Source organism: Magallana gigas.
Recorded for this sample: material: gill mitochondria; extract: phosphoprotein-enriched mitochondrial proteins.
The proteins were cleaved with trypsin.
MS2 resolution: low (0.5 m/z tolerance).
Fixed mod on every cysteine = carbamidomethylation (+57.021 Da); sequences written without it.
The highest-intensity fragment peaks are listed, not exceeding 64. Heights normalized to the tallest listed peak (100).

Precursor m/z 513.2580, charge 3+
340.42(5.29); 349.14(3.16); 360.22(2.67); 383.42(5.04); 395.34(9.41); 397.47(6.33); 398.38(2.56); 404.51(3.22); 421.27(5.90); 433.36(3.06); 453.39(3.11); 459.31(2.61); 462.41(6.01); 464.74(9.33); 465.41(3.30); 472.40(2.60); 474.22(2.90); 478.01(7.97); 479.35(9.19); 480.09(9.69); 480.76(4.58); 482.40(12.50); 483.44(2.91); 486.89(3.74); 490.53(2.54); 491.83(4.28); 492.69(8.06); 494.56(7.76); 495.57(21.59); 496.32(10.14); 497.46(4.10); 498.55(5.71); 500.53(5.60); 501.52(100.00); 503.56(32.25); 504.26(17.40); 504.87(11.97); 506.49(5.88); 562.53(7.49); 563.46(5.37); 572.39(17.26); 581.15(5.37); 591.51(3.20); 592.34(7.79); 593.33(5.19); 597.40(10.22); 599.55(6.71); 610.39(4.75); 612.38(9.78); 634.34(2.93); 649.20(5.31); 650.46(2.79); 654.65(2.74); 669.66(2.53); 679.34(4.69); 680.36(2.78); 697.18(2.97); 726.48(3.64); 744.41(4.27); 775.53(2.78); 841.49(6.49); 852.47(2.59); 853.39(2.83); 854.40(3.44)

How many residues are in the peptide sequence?
Length: 13 residues.

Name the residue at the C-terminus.
R (arginine).

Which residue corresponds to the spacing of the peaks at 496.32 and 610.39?
The residue mass of asparagine (N) is 114.04, which matches the gap of 114.07.

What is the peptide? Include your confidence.
1. RLIVDEDSNTGYR | 0.99

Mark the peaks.
mz,ion
383.42,b3
395.34,y3
464.74,b8(2+)
479.35,y4-NH3
482.40,b4
483.44,b4 isotope
496.32,y4
497.46,y4 isotope
572.39,b10(2+)
597.40,b5
610.39,y5
726.48,b6
841.49,b7

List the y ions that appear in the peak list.
y3, y4 and y5.

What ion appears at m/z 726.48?
mz=726.48; ion=b6; description=the first 6 residues (RLIVDE), charge 1+